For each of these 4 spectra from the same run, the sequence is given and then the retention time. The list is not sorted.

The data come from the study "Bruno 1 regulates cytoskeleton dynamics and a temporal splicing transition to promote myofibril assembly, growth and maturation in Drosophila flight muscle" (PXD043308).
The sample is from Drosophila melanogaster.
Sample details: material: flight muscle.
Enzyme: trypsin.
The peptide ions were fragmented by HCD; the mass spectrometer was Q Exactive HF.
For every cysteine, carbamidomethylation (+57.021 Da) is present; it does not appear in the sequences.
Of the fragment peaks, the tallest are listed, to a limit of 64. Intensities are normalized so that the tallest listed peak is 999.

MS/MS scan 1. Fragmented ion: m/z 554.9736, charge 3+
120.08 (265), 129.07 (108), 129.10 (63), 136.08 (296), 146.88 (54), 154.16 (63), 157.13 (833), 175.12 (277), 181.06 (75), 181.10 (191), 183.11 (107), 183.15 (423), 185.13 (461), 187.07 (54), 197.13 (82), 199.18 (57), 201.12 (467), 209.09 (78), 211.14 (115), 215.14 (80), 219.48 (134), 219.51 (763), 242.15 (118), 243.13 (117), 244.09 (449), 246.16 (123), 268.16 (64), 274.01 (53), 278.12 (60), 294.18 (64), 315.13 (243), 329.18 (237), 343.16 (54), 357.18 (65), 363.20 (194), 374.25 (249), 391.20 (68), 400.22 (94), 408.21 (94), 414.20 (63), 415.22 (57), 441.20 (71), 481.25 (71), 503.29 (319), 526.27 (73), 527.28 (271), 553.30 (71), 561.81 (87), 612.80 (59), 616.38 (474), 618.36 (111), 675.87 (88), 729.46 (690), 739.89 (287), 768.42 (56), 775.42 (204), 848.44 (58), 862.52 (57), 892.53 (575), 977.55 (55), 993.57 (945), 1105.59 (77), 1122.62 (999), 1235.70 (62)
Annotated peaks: 175.12 y(1), 246.16 y(2), 374.25 y(3), 503.29 y(4), 616.38 y(5), 729.46 y(6), 892.53 y(7), 993.57 y(8), 1122.62 y(9), 561.81 y(9)++, 1235.70 y(10), 618.36 y(10)++, 675.87 y(11)++, 739.89 y(13)++, 775.42 y(14)++, 185.13 b(2), 242.15 b(3), 1105.59 y(9)-NH3, 553.30 y(9)-NH3++, 157.13 a(2), 129.07 internal AG, 187.07 internal AD, 215.14 internal IE-CO, 243.13 internal IE, 244.09 internal GAD, 315.13 internal AGAD, 329.18 internal EKA, 357.18 internal GADI, 136.08 Y immonium
Sequence: LAGADIETYLLEKAR [confident, 99%]
RT: 62.9 min

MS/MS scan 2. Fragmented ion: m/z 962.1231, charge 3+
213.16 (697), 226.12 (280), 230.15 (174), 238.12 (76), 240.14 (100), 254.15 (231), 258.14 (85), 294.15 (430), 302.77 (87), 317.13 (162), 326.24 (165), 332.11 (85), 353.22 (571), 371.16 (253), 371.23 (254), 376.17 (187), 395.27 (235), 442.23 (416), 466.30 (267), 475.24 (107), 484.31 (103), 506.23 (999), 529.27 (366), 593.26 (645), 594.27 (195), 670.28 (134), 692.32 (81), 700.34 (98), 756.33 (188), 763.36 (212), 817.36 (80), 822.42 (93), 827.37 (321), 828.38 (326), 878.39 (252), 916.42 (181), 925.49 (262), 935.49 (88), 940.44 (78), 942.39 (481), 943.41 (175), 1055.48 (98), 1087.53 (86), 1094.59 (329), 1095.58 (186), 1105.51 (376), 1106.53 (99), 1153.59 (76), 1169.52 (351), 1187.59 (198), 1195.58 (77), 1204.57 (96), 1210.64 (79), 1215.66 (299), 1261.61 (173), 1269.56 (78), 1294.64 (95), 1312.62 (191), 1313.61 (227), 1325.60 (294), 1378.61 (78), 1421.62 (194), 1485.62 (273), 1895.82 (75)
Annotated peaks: 294.15 y(2), 506.23 y(4), 593.26 y(5), 756.33 y(6), 827.37 y(7), 942.39 y(8), 1055.48 y(9), 1169.52 y(10), 1325.60 y(12), 1485.62 y(13), 213.16 b(2), 326.24 b(3), 484.31 b(5), 925.49 b(10), 1153.59 b(12), 230.15 y(2)-CH4SO, 529.27 y(5)-CH4SO, 692.32 y(6)-CH4SO, 763.36 y(7)-CH4SO, 878.39 y(8)-CH4SO, 1105.51 y(10)-CH4SO, 1261.61 y(12)-CH4SO, 395.27 b(4)-H2O, 466.30 b(5)-H2O, 317.13 internal VCG, 371.16 internal PSAD, 376.17 internal PMF, 475.24 internal PMFV
Sequence: VIISAPSADAPMFVCGVNLDAYSPDM(ox)K [confident, 99%]
RT: 71.4 min

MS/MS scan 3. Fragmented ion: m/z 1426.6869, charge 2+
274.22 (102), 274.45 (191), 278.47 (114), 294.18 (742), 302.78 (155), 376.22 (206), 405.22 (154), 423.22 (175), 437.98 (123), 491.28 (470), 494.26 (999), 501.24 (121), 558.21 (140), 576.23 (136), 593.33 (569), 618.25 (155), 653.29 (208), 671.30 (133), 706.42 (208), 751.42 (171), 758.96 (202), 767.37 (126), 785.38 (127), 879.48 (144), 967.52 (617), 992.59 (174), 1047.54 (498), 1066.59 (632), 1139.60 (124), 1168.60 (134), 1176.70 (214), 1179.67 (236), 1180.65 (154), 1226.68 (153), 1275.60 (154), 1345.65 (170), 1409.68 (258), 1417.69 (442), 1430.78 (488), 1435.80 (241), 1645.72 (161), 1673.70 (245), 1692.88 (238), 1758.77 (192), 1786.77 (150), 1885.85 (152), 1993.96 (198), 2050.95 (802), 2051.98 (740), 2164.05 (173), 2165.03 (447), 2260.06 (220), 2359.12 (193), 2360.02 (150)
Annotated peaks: 294.18 y(2), 423.22 y(3), 494.26 y(4), 593.33 y(5), 706.42 y(6), 967.52 y(8), 1066.59 y(9), 1179.67 y(10), 1430.78 y(12), 1692.88 y(14), 1993.96 y(17), 2164.05 y(19), 576.23 b(6), 1673.70 b(16), 1786.77 b(17), 1885.85 b(18), 2260.06 b(21), 2359.12 b(22), 405.22 y(3)-H2O, 558.21 b(6)-H2O, 671.30 b(7)-H2O, 785.38 b(8)-NH3, 1417.69 parent-H2O++
Sequence: STNGDTLLGGEDFDNHIVNFLVAEFK [confident, 99%]
RT: 86.5 min

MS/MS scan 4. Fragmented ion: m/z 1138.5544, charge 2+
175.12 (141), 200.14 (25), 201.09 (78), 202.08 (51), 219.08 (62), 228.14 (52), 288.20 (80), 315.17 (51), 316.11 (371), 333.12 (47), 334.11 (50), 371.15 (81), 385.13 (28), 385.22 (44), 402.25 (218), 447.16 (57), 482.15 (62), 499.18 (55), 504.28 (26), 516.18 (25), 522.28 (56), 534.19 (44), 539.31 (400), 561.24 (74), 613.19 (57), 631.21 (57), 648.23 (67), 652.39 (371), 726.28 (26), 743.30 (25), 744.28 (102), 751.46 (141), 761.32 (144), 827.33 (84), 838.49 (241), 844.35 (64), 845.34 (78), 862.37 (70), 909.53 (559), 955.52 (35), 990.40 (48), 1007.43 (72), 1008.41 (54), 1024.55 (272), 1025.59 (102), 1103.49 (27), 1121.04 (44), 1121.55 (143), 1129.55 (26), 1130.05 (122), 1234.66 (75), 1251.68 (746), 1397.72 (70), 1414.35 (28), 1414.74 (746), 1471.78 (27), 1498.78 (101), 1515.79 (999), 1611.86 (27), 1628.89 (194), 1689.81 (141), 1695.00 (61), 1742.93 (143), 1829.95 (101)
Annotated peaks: 175.12 y(1), 288.20 y(2), 402.25 y(3), 539.31 y(4), 652.39 y(5), 751.46 y(6), 838.49 y(7), 909.53 y(8), 1024.55 y(9), 1251.68 y(11), 1414.74 y(12), 1515.79 y(13), 1628.89 y(14), 1742.93 y(15), 1829.95 y(16), 201.09 b(2), 316.11 b(3), 447.16 b(4), 534.19 b(5), 648.23 b(6), 761.32 b(7), 862.37 b(8), 385.22 y(3)-NH3, 522.28 y(4)-NH3, 1234.66 y(11)-NH3, 1397.72 y(12)-NH3, 1611.86 y(14)-NH3, 516.18 b(5)-H2O, 631.21 b(6)-NH3, 743.30 b(7)-H2O, 844.35 b(8)-H2O, 845.34 b(8)-NH3, 1008.41 b(9)-NH3, 1129.55 parent-H2O++, 1130.05 parent-NH3++, 200.14 internal NL-CO, 202.08 internal SN, 219.08 internal MS, 228.14 internal NL, 315.17 internal SNL, 333.12 internal MSN, 334.11 internal DMS
Sequence: AEDMSNLTYLNDASVLHNLR [confident, 99%]
RT: 63.9 min